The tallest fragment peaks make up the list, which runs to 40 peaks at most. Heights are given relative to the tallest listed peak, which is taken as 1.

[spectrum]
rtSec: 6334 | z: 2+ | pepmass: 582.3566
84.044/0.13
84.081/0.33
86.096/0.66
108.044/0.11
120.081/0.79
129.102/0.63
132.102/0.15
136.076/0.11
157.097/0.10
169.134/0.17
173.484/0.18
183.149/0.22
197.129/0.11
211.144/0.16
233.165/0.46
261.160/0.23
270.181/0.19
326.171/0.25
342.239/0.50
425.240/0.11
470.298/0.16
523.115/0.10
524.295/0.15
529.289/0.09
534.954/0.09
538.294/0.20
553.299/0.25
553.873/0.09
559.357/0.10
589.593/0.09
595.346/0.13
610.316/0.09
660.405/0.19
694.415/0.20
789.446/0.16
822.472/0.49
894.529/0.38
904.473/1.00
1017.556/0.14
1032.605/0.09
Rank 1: GVLPVEVQPLL (0.99)
Modified residues: none
Molecular formula: C55H94N12O15
Calculated monoisotopic mass: 1162.6962 Da
Share of listed intensity explained: 45%
Cleavages seen: 6 of 10
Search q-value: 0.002
Neutral mass: 1162.699 Da
Peaks accounted for: 84.044 imm E-H2O; 86.096 imm L/I; 129.102 a2; 132.102 y1; 157.097 b2; 270.181 b3; 326.171 int(PVE); 342.239 y3; 425.240 int(PVEV); 470.298 y4; 553.299 int(PVEVQ); 595.346 b6; 694.415 b7; 822.472 b8; 894.529 y8; 1032.605 b10
Likely interfering peptide: FLDETLRSLA (2+, m/z 582.82): 261.160 b2; 559.357 y5; 660.405 y6; 789.446 y7; 904.473 y8; 1017.556 y9

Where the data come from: The sample material stems from Homo sapiens. Conditions of this sample: run type: fraction series; strain: SK-N-MC expressing HLA-A*02:01; material: cells; health: Ewing sarcoma; treatment: interferon gamma; dose: 100 IU/mL; time: 24 h; extract: HLA class I peptides (bb7.2 immunoprecipitation); fraction: 4. Prep note: protease digestion skipped. Instrument: Orbitrap Fusion, HCD.